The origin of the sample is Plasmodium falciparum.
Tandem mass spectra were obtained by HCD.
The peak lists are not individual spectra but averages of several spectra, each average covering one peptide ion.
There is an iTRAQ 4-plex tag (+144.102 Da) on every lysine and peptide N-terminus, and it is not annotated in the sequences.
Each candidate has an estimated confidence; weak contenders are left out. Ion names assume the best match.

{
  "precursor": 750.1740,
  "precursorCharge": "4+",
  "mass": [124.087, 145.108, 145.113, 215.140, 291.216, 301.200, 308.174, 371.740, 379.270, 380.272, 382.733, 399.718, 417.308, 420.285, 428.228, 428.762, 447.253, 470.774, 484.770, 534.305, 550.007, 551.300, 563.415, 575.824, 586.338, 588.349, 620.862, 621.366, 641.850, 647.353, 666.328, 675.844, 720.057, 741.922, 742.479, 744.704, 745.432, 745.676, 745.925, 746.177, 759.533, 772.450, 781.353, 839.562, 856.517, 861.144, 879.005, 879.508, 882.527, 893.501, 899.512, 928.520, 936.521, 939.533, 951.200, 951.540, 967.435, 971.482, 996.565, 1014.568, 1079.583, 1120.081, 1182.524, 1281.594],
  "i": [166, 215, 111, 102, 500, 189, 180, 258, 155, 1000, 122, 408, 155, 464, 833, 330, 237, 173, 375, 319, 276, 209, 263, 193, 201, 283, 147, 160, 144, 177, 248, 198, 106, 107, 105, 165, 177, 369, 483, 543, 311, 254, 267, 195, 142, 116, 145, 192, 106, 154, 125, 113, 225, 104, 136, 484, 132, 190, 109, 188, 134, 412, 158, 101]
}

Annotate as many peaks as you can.
ion	m/z
y1 +K	291.216
y2 +K	563.415
y4 +PV	759.533
y4 2+	380.272
y11 3+	550.007
y12 3+ +D	588.349
y13 2+ +D	939.533
y14 2+ +N	996.565
b4 2+	382.733
b5 +E	893.501
b5 2+	447.253
b9 2+	675.844
b16 2+	1120.081
precursor-H2O 4+	745.676
precursor-NH3 4+	745.925
tag ion	145.108
precursor-NH3 4+ M+1	746.177

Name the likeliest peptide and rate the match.
* AKFEELNDDLFRETLEPVKK (99%)